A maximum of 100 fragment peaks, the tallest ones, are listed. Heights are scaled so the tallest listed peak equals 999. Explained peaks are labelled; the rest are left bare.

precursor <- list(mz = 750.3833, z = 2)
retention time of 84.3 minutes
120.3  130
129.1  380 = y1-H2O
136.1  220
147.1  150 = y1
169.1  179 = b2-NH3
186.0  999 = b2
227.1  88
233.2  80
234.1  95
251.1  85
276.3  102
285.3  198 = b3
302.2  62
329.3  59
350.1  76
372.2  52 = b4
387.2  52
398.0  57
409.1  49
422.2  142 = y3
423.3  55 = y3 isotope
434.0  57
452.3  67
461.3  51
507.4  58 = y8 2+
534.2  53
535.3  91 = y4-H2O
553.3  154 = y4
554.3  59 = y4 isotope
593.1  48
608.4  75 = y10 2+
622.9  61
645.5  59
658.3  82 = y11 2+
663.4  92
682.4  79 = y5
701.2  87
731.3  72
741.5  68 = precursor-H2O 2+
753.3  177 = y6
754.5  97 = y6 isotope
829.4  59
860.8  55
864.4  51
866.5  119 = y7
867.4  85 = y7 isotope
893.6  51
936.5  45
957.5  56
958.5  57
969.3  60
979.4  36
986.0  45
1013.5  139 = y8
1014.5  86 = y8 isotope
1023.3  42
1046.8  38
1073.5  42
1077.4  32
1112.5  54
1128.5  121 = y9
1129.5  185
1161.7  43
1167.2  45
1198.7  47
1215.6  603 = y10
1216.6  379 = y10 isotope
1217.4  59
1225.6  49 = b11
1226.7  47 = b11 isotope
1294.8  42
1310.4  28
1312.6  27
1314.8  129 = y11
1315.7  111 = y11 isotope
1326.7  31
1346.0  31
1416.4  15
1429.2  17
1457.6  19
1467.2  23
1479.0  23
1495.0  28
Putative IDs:
  ANVSDFLAEMFKK (prob. 0.99)
PTMs: none | Error: +2.0 ppm | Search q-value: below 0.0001

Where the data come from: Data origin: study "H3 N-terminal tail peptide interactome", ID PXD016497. Sample from Xenopus laevis. Conditions of this sample: material: egg extract; extract: biotinylated H3.3 N-terminal tail peptide pull-down, streptavidin beads. Protease: trypsin. Instrument and fragmentation method: Orbitrap Fusion, HCD. MS2 resolution: low (0.5 m/z tolerance).